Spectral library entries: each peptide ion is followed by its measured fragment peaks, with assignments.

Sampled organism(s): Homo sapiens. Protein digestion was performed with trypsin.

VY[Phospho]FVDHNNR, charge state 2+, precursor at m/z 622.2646
316.1168 : 2 / 343.1065 : 14 b2 / 345.7812 : 1 / 352.1164 : 5 / 374.1014 : 2 /
386.1881 : 4 / 391.1106 : 4 / 410.2278 : 6 / 481.1761 : 3 internal DHNN / 490.1759 : 12 b3 /
491.7637 : 2 / 509.7183 : 5 / 521.8150 : 2 / 540.2617 : 11 y4 / 572.7341 : 18 y8++ /
573.7707 : 5 / 574.7810 : 5 / 577.7247 : 5 / 579.1636 : 5 / 584.4577 : 2 /
589.2430 : 7 b4 / 589.2676 : 3 / 599.7466 : 5 / 600.2569 : 6 / 613.7523 : 4 precursor-NH3++ /
613.7645 : 6 / 614.2587 : 6 / 623.9697 : 2 / 624.1473 : 1 / 625.3886 : 5 /
637.2764 : 2 y5-H2O / 655.2843 : 12 / 655.2954 : 12 y5 / 666.4298 : 3 / 676.3070 : 2 /
704.2665 : 2 b5 / 704.2822 : 3 / 724.2434 : 3 / 737.3536 : 3 / 754.3542 : 5 y6 /
754.3705 : 1 / 755.9089 : 1 / 756.3596 : 2 / 782.2874 : 3 / 813.3380 : 4 /
813.3605 : 5 / 821.3459 : 2 / 873.3538 : 3 / 901.4232 : 3 / 901.4293 : 15 y7 /
901.4647 : 4 / 938.3437 : 1 b7-NH3 / 964.4878 : 4 / 968.3982 : 4 / 983.3786 : 5 /
1018.3893 : 2 / 1087.4233 : 3 / 1100.4626 : 2 / 1144.4583 : 5 y8 / 1146.4498 : 1 /
1164.6775 : 1 / 1243.5297 : 100 precursor
ID confidence: 99%

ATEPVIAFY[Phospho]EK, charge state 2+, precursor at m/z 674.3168
302.1398 : 5 b3 / 369.1794 : 5 / 391.1008 : 4 / 393.2456 : 4 / 423.2516 : 5 /
440.2206 : 4 / 448.8113 : 5 / 455.2451 : 3 / 463.1451 : 3 / 463.1855 : 4 /
470.2648 : 4 a5 / 492.2826 : 3 / 498.2569 : 3 b5 / 498.3186 : 2 / 505.2499 : 3 /
519.1907 : 9 y3 / 519.2358 : 3 / 523.7744 : 4 / 524.2659 : 9 / 546.7387 : 3 /
550.3043 : 3 / 568.2852 : 2 / 583.3053 : 4 / 588.2733 : 5 y9++ / 611.3477 : 2 b6 /
614.8215 : 4 / 620.7873 : 5 / 638.2936 : 5 / 638.7963 : 7 y10++ / 643.7931 : 4 /
646.8932 : 2 / 656.3140 : 5 / 664.8580 : 5 / 665.3252 : 20 / 665.8105 : 3 precursor-NH3++ /
666.2492 : 18 y4 / 676.7024 : 2 / 677.6299 : 2 / 682.3672 : 3 b7 / 731.4431 : 3 /
737.2917 : 60 y5 / 740.0316 : 3 / 769.2985 : 3 / 771.3510 : 3 internal PVIAFY[Phospho] / 815.4144 : 3 /
850.3777 : 58 y6 / 856.8130 : 2 / 949.4389 : 10 y7 / 949.4661 : 4 / 1043.4292 : 3 /
1046.4979 : 100 y8 / 1046.5554 : 5 / 1047.5237 : 8 / 1050.4606 : 2 / 1066.4344 : 4 /
1072.4851 : 4 b9 / 1157.5383 : 3 y9-H2O / 1158.5664 : 2 / 1170.5679 : 3 / 1176.5613 : 3 /
1177.5504 : 2 / 1178.5220 : 4 / 1202.5089 : 3 / 1347.6195 : 16 precursor
ID confidence: 99%

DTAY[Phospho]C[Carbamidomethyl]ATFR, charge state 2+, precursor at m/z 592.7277
243.1134 : 19 / 289.0871 : 9 / 314.2115 : 7 / 315.0774 : 26 / 322.1949 : 9 /
332.1705 : 8 / 485.0911 : 9 / 485.6893 : 18 / 491.2296 : 14 / 494.2693 : 40 y4 /
502.6833 : 15 / 517.2646 : 12 / 526.2064 : 19 y8-H2O++ / 531.1485 : 13 b4 / 535.1266 : 7 /
535.2179 : 9 y8++ / 535.7091 : 17 / 535.7548 : 23 / 542.9086 : 20 / 543.7371 : 17 precursor-H3PO4++ /
543.7786 : 17 / 544.7275 : 13 / 553.1987 : 9 / 558.7767 : 10 / 571.2524 : 18 /
575.2072 : 11 / 583.7919 : 18 / 595.1445 : 16 / 601.2128 : 18 / 618.1359 : 8 /
619.1722 : 12 / 627.1850 : 15 / 628.2982 : 12 / 636.2948 : 10 y5-H2O / 643.3148 : 11 /
654.3057 : 100 y5 / 654.3224 : 9 / 654.3755 : 12 / 655.2800 : 8 / 655.3356 : 15 /
656.2938 : 8 / 682.8253 : 31 / 691.1826 : 7 b5 / 692.2134 : 9 / 718.3462 : 9 /
718.8544 : 12 / 736.8015 : 15 / 744.2061 : 8 b6-H2O / 770.3205 : 13 / 836.2855 : 7 /
844.4340 : 13 / 857.2814 : 11 / 897.3165 : 7 / 897.3412 : 89 y6 / 899.3424 : 18 /
907.3140 : 20 / 907.4003 : 8 / 968.3642 : 43 y7 / 970.4148 : 7 / 970.7070 : 8 /
977.3257 : 13 / 983.3755 : 9 / 1010.3326 : 19 b8 / 1053.4388 : 9
ID confidence: 99%